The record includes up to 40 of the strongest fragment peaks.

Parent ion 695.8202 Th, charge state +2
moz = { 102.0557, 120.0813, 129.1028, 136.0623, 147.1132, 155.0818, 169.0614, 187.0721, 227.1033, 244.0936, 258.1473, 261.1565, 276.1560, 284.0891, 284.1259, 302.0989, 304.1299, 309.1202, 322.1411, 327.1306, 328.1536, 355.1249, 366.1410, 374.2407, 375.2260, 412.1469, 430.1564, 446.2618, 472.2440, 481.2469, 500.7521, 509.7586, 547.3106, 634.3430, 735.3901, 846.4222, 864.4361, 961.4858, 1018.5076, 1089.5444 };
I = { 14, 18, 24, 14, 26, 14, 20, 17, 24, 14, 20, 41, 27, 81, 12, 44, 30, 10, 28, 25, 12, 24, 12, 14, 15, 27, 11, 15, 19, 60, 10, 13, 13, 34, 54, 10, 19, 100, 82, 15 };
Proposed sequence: EGDAGPETSTAVEK, probability 0.99
Calculated mass: 1389.6260 Da
Explained intensity: 82%
Bonds covered: 12 of 13
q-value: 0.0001
Taxon: Homo sapiens
Residues the ladder does not order: E1-G2
Annotated peaks: a1 at 102.0557, y1-H2O at 129.1028, y1 at 147.1132, GP internal at 155.0818, b2-H2O at 169.0614, b2 at 187.0721, PE internal at 227.1033, GDA internal at 244.0936, y2-H2O at 258.1473, y2 at 276.1560, b3-H2O at 284.0891, GPE internal at 284.1259, b3 at 302.0989, PET internal at 328.1536, b4-H2O at 355.1249, y3 at 375.2260, b5-H2O at 412.1469, b5 at 430.1564, y4 at 446.2618, y9-H2O++ at 472.2440, y9++ at 481.2469, y10-H2O++ at 500.7521, y10++ at 509.7586, y5 at 547.3106, y6 at 634.3430, y7 at 735.3901, y8-H2O at 846.4222, y8 at 864.4361, y9 at 961.4858, y10 at 1018.5076, y11 at 1089.5444

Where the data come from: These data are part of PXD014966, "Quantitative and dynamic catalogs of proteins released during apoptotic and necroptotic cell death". This one is from Homo sapiens. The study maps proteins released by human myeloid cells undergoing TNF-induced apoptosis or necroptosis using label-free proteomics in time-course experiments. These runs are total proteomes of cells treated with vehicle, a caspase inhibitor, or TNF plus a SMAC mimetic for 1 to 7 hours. Sample conditions: time: 1 h; method: label-free. Proteolysis: trypsin. Peptides were fragmented with HCD.